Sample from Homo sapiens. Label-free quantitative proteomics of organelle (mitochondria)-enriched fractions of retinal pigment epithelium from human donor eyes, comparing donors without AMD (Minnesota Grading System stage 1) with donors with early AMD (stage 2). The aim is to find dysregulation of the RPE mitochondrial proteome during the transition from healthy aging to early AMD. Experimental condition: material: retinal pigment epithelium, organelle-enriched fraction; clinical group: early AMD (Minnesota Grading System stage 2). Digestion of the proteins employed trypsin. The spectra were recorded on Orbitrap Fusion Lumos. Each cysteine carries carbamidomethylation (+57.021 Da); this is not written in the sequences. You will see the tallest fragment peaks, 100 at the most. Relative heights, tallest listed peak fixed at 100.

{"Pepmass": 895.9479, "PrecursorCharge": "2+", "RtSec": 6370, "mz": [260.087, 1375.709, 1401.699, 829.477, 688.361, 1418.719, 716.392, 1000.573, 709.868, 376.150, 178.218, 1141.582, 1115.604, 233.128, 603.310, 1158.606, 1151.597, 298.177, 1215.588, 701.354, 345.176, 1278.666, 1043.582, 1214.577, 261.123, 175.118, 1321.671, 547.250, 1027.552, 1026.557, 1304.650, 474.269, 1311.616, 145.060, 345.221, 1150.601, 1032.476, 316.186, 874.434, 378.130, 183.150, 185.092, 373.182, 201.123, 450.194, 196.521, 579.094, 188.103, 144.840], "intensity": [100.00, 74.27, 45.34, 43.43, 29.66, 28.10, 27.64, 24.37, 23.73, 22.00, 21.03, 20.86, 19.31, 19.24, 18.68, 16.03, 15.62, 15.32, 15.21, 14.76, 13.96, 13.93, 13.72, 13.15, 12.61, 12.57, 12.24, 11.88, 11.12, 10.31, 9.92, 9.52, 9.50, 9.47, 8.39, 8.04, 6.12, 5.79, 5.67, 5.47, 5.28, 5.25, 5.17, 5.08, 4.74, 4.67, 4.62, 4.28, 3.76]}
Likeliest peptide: SGDLPYDGR[+0.9840]LLEEAVR
P(correct): 90%
Also possible: none found
PTMs: citrullination on R9
Molecular formula: C77H123N21O28
Calculated mass: 1789.8846 Da
Matched intensity: 57%
Cleavages seen: 12 of 15
Precursor neutral mass: 1789.881 Da
Labelled peaks: y1 175.118, y3 345.221, y4 474.269, y5 603.310, y6 716.392, y7 829.477, y9 1043.582, y10 1158.606, y11 1321.671, y12 1418.719, y12++ 709.868, b2 145.060, b3 260.087, y9-NH3 1026.557, y10-NH3 1141.582, y11-NH3 1304.650, y12-NH3 1401.699, y12-NH3++ 701.354, PY-CO internal 233.128, PY internal 261.123, PYD internal 376.150